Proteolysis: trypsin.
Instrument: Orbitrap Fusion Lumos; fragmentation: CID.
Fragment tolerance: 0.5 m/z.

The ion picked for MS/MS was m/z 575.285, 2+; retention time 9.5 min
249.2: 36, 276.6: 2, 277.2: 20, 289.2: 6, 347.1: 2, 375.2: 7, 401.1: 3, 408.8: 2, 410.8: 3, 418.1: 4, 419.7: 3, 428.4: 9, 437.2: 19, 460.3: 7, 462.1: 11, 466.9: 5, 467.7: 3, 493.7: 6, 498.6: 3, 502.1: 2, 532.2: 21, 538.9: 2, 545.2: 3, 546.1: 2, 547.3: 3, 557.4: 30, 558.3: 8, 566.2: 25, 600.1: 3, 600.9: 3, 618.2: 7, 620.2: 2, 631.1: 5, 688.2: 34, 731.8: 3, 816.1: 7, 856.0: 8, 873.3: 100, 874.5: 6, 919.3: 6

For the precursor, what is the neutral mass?
Subtract 1.00728 from the m/z and multiply the result by 2: 1148.555 Da.

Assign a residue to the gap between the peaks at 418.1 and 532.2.
The residue mass of asparagine (N) is 114.0, which matches the gap of 114.1.

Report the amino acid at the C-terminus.
Arginine (R)

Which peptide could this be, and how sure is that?
YIGQGVNENR (99%)

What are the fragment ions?
* 873.3 = y8
* 249.2 = a2
* 688.2 = y6
* 566.2 = p-H2O++
* 532.2 = y4
* 277.2 = b2
* 437.2 = y8++
* 462.1 = b4
* 618.2 = b6
* 874.5 = y8 isotope
* 493.7 = y9++
* 631.1 = y5
* 418.1 = y3
* 600.1 = b6-H2O
* 401.1 = y3-NH3
* 502.1 = b5-NH3
* 408.8 = y7++

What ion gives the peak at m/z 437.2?
The peak at m/z 437.2 is y8++: the last 8 residues (GQGVNENR), charge 2+.